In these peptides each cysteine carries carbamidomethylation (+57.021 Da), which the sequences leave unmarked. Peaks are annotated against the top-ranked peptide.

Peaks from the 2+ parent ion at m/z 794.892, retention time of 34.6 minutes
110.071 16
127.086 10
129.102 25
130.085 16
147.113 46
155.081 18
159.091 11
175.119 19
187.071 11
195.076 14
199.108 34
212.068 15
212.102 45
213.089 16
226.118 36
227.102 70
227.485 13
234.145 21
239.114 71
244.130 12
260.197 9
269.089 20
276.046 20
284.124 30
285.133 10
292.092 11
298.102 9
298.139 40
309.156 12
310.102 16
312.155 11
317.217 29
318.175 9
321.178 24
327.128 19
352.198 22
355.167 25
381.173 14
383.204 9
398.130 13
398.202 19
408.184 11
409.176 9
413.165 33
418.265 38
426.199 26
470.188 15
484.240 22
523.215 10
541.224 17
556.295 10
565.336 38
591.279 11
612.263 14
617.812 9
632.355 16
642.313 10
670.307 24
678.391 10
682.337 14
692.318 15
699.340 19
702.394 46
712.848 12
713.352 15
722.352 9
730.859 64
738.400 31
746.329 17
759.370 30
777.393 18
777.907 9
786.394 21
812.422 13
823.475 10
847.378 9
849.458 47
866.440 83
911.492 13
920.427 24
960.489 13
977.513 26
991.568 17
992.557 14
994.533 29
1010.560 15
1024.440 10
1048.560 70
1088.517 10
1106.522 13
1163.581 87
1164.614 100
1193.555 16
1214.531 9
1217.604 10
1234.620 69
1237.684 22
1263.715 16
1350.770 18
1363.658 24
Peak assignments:
m/z 147.113: y1
m/z 260.197: y2
m/z 317.217: y3
m/z 418.265: y4
m/z 565.336: y5
m/z 702.394: y6
m/z 849.458: y7
m/z 977.513: y8
m/z 1048.560: y9
m/z 1163.581: y10
m/z 1234.620: y11
m/z 617.812: y11^2
m/z 1363.658: y12
m/z 682.337: y12^2
m/z 730.859: y13^2
m/z 759.370: y14^2
m/z 226.118: b3
m/z 355.167: b4
m/z 426.199: b5
m/z 541.224: b6
m/z 612.263: b7
m/z 1024.440: b10
m/z 129.102: y1-18
m/z 130.085: y1-17
m/z 960.489: y8-17
m/z 1217.604: y11-17
m/z 722.352: y13-17^2
m/z 408.184: b5-18
m/z 523.215: b6-18
m/z 398.202: a5
m/z 284.124: int GPE
m/z 298.139: int PEA
m/z 413.165: int PEAD
m/z 110.071: immonium H
Candidate peptides:
  AGPEADAQFHFTGIK (prob. 99%)
Modifications: none
Chemical formula: C72H105N19O22
Theoretical neutral mass: 1587.7682 Da
Explained intensity: 43%
Bond coverage: 14 of 14
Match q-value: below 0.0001
Neutral mass: 1587.769 Da
Stretches of unproven order: none

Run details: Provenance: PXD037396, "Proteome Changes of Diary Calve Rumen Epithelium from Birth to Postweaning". This one is from Bos taurus. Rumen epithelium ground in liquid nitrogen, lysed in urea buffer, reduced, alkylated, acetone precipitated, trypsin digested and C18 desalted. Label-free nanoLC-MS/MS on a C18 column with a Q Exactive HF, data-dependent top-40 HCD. Sample details: strain: Holstein; material: rumen epithelium. The digestion used trypsin. Tandem mass spectra were obtained on Q Exactive HF by means of HCD fragmentation.